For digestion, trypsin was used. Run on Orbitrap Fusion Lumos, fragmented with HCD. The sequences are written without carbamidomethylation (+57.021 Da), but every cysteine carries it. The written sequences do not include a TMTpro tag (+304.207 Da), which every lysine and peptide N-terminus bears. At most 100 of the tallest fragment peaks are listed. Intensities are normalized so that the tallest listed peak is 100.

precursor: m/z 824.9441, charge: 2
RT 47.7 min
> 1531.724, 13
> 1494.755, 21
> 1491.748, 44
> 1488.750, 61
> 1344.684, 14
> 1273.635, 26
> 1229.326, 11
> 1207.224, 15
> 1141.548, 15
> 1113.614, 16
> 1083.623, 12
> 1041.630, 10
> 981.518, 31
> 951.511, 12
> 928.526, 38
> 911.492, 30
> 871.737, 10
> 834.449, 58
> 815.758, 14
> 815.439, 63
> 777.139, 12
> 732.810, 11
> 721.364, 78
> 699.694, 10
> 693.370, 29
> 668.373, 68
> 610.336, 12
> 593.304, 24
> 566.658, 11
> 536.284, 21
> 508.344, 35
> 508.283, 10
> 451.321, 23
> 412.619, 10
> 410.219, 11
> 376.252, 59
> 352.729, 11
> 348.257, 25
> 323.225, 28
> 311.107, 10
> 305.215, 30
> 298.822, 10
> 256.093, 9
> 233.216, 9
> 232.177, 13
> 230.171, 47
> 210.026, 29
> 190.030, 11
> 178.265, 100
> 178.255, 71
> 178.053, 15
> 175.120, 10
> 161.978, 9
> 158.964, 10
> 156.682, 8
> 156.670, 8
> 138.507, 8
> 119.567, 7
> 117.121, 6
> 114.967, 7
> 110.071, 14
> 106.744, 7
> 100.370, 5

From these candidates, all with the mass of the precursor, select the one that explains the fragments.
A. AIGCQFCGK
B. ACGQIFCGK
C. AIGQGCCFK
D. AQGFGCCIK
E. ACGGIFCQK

Answer: B

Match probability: 99%
Peak assignments: {"305.22": "whole tag", "348.26": "a1", "376.25": "b1", "451.32": "y1", "508.28": "a2", "508.34": "y2", "536.28": "b2", "593.30": "b3", "668.37": "y3", "693.37": "a4", "721.36": "b4", "815.44": "y4", "834.45": "b5", "911.49": "y5-NH3", "928.53": "y5", "981.52": "b6", "1113.61": "y7", "1141.55": "b7", "1273.64": "y8"}